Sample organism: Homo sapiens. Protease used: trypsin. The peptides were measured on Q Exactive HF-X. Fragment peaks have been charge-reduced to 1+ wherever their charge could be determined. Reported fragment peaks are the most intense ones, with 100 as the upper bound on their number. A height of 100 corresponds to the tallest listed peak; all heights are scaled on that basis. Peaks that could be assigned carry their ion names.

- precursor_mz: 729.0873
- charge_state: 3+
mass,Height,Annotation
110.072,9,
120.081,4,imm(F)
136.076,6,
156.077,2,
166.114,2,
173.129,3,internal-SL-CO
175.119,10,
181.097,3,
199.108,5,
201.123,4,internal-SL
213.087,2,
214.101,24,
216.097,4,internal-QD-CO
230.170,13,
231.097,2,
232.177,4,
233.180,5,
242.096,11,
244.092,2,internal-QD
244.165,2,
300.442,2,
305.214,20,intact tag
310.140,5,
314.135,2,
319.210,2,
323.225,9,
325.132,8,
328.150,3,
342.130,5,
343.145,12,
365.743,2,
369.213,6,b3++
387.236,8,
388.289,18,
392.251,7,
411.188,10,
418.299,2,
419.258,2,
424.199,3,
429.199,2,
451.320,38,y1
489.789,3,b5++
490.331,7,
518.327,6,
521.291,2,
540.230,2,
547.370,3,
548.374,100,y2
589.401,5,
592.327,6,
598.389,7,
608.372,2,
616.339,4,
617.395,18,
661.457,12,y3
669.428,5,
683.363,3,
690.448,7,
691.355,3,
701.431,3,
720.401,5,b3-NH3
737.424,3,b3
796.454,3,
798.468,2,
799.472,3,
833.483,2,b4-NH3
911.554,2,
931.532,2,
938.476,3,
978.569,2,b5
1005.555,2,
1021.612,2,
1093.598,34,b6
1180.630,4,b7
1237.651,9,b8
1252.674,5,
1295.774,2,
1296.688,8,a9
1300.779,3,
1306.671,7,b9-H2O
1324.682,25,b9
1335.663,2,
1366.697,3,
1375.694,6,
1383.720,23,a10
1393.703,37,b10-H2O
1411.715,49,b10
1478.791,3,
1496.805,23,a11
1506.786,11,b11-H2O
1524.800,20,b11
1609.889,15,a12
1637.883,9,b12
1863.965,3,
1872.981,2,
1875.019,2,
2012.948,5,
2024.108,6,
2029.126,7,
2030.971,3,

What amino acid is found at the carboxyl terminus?
Lysine [K].

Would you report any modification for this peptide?
Reportable modification: yes; a TMTpro tag on the N-terminus and a TMTpro tag on K14.

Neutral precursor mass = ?
With 1.00728 as the proton mass, (m/z − 1.00728) × 3 = 2184.240 Da.

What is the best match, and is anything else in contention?
[TMTpro]-RFELQDSGSSLLPK[TMTpro]
Certainty: 99%

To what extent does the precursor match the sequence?
Calculation gives m/z 729.0873, hence an error of 0.0 ppm.

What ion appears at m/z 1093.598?
mz=1093.598; ion=b6; description=the first 6 residues (RFELQD), charge 1+

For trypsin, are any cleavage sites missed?
1 skipped, after R1.